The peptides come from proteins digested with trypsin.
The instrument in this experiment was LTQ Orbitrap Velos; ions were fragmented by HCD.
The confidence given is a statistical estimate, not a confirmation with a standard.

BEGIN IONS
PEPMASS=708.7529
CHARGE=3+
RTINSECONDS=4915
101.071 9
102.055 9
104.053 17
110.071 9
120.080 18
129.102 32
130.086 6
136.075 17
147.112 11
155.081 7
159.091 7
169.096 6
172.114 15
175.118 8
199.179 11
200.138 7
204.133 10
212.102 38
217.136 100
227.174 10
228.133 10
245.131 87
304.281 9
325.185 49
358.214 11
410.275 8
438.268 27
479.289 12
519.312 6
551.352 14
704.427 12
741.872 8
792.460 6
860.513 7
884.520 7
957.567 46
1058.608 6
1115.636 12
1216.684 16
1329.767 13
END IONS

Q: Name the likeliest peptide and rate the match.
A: MLLPNILLTGTPGVGKTTLGK
Posterior probability: 99%

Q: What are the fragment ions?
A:
- immonium M, 104.053
- y1-18, 129.102
- y1-17, 130.086
- y1, 147.112
- PG internal, 155.081
- LL-28 internal, 199.179
- NI-28 internal, 200.138
- y2, 204.133
- PN internal, 212.102
- a2, 217.136
- LL internal, 227.174
- NI internal, 228.133
- b2, 245.131
- LPN internal, 325.185
- b3, 358.214
- LLPN internal, 438.268
- y10^2, 479.289
- y5, 519.312
- PNILL internal, 551.352
- y7, 704.427
- y9, 860.513
- y10, 957.567
- y11, 1058.608
- y12, 1115.636
- y13, 1216.684
- y14, 1329.767